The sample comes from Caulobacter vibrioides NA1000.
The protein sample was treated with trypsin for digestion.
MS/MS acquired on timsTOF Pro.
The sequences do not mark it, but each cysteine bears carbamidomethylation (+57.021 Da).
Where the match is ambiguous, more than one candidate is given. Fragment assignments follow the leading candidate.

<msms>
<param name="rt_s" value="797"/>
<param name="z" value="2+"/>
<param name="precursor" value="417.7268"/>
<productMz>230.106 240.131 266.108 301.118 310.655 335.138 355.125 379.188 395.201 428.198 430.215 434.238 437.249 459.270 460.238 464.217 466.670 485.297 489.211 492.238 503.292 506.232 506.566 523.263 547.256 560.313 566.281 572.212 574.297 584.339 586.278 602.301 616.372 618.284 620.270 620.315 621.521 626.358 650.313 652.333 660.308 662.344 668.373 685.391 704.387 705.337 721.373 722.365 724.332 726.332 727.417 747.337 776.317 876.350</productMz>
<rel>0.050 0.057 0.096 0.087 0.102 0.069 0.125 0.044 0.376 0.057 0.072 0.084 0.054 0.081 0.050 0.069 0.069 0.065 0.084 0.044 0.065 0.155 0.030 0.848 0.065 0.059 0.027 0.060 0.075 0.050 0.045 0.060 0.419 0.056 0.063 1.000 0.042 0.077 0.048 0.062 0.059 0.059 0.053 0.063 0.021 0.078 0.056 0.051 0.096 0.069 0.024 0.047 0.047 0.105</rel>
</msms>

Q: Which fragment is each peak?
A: y5^2 = 310.655, y3 = 395.201, y4-NH3 = 506.232, y4 = 523.263, y5 = 620.315, y6 = 721.373

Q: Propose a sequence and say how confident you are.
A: ITPQGYR (prob. 95%)

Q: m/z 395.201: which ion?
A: Identity of m/z 395.201: y3 - the last 3 residues (GYR), charge 1+.

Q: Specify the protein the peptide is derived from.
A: TonB-dependent receptor (CCNA_00858, A0A0H3C6P3), residues 650 to 656.